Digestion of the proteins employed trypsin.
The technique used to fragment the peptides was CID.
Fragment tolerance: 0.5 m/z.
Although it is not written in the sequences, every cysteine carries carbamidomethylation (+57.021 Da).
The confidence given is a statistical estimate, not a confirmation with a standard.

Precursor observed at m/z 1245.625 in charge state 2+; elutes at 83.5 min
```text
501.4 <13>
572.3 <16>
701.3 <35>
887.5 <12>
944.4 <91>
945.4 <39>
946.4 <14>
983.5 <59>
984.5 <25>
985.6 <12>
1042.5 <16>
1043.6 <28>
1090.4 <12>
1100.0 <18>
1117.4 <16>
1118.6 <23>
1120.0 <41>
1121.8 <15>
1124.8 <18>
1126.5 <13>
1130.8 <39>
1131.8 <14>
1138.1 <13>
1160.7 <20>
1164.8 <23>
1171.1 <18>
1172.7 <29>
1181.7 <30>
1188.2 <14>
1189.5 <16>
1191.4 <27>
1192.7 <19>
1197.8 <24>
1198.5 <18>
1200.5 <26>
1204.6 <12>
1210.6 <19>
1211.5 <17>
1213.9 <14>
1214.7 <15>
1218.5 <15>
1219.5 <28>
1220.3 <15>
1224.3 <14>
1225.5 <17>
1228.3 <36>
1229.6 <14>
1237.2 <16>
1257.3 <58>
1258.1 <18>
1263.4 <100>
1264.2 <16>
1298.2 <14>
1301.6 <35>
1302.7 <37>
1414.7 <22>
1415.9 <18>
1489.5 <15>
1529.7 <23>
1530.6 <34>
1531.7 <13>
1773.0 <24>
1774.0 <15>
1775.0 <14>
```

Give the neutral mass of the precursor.
2489.235 Da, which is the difference m/z − 1.00728 multiplied by 2.

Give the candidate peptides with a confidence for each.
1. QEAFLENEDLGNSVGSVEALLQK, high

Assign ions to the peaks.
- y4, 501.4
- y5, 572.3
- y6, 701.3
- y8, 887.5
- y9, 944.4
- y9 iso1, 945.4
- y10, 1043.6
- y11, 1130.8
- y11 iso1, 1131.8
- y22²⁺, 1181.7
- b10, 1189.5
- y13, 1301.6
- y14, 1414.7
- y15, 1529.7
- y17, 1773.0
- y17 iso1, 1774.0